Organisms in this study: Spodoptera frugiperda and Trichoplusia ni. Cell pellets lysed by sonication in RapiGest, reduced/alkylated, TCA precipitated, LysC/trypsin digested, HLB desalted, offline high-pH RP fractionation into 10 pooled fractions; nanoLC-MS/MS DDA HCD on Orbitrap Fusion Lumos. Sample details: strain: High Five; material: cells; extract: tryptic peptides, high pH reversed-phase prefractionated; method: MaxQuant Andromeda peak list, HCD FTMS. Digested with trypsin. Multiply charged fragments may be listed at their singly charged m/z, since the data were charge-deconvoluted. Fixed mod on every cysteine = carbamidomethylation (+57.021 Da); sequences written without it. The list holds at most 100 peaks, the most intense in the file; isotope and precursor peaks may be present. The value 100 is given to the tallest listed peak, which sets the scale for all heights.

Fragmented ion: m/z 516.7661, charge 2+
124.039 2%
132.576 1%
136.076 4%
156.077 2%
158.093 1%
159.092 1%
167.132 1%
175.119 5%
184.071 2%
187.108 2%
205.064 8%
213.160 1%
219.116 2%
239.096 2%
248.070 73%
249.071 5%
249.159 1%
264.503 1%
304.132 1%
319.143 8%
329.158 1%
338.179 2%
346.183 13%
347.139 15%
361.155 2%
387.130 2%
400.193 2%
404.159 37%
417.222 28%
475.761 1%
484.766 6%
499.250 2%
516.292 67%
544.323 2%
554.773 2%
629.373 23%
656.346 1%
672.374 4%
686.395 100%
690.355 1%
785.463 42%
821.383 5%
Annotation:
- 158.093: y1-NH3
- 175.119: y1
- 184.071: b2-CH4SO
- 213.160: int(IV)
- 248.070: b2
- 249.071: b2 isotope
- 304.132: int(M[Oxidation]VG)
- 319.143: a3
- 329.158: y4-NH3
- 346.183: y4
- 347.139: b3
- 400.193: y5-NH3
- 404.159: b4
- 417.222: y5
- 484.766: p-CH4SO++
- 629.373: y7
- 686.395: y8
- 785.463: y9
Candidate peptides:
- [Carbamyl]-GM[Oxidation]VGIVAGGGR: 90%
Theoretical neutral mass: 1031.5182 Da; Error: -0.5 ppm; Explained intensity: 76%; Species: Spodoptera frugiperda; Neutral mass: 1031.518 Da; Order not fixed by the main ion series: G1-M2, I5-V6